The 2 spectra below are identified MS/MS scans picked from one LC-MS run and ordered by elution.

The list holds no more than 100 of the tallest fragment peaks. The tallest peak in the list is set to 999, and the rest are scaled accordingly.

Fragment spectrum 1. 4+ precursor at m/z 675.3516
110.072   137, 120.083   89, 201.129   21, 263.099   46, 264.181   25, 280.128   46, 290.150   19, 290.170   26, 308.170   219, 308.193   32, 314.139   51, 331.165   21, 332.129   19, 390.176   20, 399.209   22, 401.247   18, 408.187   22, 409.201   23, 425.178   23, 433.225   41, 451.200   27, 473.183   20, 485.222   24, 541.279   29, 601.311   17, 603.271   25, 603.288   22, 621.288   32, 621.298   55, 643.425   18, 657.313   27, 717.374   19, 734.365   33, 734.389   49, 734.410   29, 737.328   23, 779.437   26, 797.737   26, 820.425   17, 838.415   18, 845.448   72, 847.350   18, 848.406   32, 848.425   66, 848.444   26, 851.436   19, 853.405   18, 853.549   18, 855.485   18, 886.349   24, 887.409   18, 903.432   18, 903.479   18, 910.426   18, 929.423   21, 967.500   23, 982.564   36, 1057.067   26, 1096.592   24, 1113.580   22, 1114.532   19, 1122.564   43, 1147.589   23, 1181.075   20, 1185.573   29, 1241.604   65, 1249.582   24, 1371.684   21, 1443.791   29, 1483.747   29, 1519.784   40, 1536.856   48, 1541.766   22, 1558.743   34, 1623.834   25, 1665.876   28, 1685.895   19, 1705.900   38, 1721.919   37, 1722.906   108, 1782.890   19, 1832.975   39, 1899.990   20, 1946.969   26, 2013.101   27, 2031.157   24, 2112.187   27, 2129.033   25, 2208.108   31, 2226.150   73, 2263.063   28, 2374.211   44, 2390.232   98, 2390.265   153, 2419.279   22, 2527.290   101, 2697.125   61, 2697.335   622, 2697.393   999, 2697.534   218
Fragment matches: y2 (280.128), y3 (408.187), y12 (1536.856), y13 (1665.876), y14 (1722.906), y19++ (1147.589), y20+++ (797.737), b3 (308.170), b6 (621.298), b7 (734.389), b8 (848.425), b21 (2419.279), y2-NH3 (263.099), y3-H2O (390.176), y7-NH3 (903.479), y14-NH3 (1705.900), y15-H2O (1832.975), y20-NH3 (2374.211), b6-H2O (603.288), a8 (820.425), H immonium (110.072), F immonium (120.083)
Possible sequences:
#1 LGHPDTLNQGEFKELVRKDLQNF	90%
Monoisotopic mass: 2697.3875 Da; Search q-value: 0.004; Protein match: Protein S100-A9 (S100A9, P06702); Protein positions: 26-48; Precursor neutral mass: 2697.377 Da

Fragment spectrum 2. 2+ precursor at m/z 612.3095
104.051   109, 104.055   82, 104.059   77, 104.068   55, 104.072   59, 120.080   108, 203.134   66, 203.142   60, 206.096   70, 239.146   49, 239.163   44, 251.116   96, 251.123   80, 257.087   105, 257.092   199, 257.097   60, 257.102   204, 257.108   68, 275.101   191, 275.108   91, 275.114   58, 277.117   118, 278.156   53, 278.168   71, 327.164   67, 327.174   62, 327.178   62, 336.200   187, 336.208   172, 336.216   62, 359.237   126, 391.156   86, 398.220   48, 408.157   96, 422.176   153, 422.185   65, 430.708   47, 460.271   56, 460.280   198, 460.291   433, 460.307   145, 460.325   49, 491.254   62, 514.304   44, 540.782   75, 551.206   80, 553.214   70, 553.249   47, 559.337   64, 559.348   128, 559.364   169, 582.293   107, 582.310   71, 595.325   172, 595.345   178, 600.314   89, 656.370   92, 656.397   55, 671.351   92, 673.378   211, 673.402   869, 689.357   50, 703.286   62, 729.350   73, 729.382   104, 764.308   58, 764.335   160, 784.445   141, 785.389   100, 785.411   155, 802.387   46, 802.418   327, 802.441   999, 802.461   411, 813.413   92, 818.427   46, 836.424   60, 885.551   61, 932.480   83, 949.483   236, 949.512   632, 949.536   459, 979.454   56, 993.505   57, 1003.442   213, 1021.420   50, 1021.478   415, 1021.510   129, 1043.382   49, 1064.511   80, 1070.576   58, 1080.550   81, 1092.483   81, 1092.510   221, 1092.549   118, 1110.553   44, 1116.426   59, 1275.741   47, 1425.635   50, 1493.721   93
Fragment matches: y2 (203.142), y3 (359.237), y4 (460.291), y5 (559.364), y6 (673.402), y7 (802.441), y8 (949.512), y9 (1080.550), y9++ (540.782), b2 (275.108), b3 (422.176), b4 (551.206), b6 (764.335), b8 (1021.478), b9 (1092.510), y6-NH3 (656.370), y7-H2O (784.445), y7-NH3 (785.411), y8-NH3 (932.480), b2-H2O (257.097), internal-FE (277.117), internal-MFE (408.157), M immonium (104.051), F immonium (120.080)
Possible sequences:
#1 (ac)-TMFENVTRAL	99%
Monoisotopic mass: 1222.6016 Da; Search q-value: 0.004; Protein match: Gasdermin-A (GSDMA, Q96QA5); Protein positions: 2-11; Precursor neutral mass: 1222.604 Da

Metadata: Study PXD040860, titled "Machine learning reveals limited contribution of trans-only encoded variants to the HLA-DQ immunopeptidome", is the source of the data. Sample organism: Homo sapiens. The sample: run type: fraction series; strain: IHW09084; material: HLA-homozygous B lymphoblastoid cells; medium: RPMI with 15% fetal bovine serum and sodium pyruvate; extract: HLA-DQ-bound peptides (SPVL3 antibody affinity eluate); fraction: RP-HPLC fraction 16. The experiment did not involve protease digestion of the sample. Instrument | TripleTOF 5600.